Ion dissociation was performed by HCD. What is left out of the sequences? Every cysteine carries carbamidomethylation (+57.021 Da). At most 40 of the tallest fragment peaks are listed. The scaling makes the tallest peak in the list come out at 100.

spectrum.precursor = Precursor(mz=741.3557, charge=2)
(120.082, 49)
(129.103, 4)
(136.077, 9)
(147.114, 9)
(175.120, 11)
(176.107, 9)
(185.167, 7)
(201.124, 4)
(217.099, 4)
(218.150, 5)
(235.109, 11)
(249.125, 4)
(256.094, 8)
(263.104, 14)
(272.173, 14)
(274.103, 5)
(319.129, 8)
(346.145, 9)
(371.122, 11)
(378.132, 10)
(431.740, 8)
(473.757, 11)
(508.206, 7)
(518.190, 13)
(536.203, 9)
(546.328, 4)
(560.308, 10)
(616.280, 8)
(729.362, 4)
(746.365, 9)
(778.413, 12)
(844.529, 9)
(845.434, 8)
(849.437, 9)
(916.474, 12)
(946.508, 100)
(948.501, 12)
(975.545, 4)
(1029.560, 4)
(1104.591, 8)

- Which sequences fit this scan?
  #1 FDDGTPATMSQIAK	99%

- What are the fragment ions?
  120.08 = immonium F, 129.10 = y_1-H2O, 147.11 = y_1, 201.12 = y_2-NH3, 218.15 = y_2, 235.11 = a_2, 256.09 = DGT-H2O internal, 263.10 = b_2, 274.10 = DGT internal, 378.13 = b_3, 473.76 = y_9(2+), 508.21 = a_5, 518.19 = b_5-H2O, 536.20 = b_5, 546.33 = y_5, 616.28 = PATMSQ internal, 778.41 = y_7, 946.51 = y_9, 1104.59 = y_11